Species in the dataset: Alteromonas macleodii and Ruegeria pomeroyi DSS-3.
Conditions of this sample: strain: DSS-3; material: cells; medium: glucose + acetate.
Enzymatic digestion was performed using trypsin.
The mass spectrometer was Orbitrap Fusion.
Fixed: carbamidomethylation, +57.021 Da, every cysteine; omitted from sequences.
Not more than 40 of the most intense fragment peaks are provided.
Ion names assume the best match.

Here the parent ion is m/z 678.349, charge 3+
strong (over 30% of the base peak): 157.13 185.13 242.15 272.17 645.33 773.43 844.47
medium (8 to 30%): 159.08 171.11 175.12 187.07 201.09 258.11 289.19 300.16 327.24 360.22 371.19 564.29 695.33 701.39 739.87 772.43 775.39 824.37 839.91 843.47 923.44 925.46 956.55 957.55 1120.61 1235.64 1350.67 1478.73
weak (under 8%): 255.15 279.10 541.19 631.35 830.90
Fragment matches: [(157.13, "a2"), (171.11, "internal GL"), (175.12, "y1"), (185.13, "b2"), (201.09, "internal EA"), (242.15, "b3"), (255.15, "y2-17"), (272.17, "y2"), (279.10, "internal DY"), (300.16, "internal GLE"), (371.19, "internal AGLE"), (645.33, "y5"), (739.87, "y13^2"), (773.43, "y6"), (775.39, "y14^2"), (830.90, "y15-18^2"), (839.91, "y15^2"), (844.47, "y7"), (957.55, "y8"), (1120.61, "y9"), (1235.64, "y10"), (1350.67, "y11"), (1478.73, "y13")]
Best hit: IAGLEAGADDYLAKPFEPR
Est. probability: 0.99
Calculated mass: 2032.0266 Da
Matched intensity: 73%
Bond coverage: 14 of 18
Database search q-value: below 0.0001
Taxon: Ruegeria pomeroyi
Further peaks fit a co-eluting peptide: GEAEYDAEAAALAANNLAAAK (3+, m/z 678.66): b2 187.07, b3 258.11, y3 289.19, y4 360.22, y7 701.39, y8 772.43, y9 843.47, y10 956.55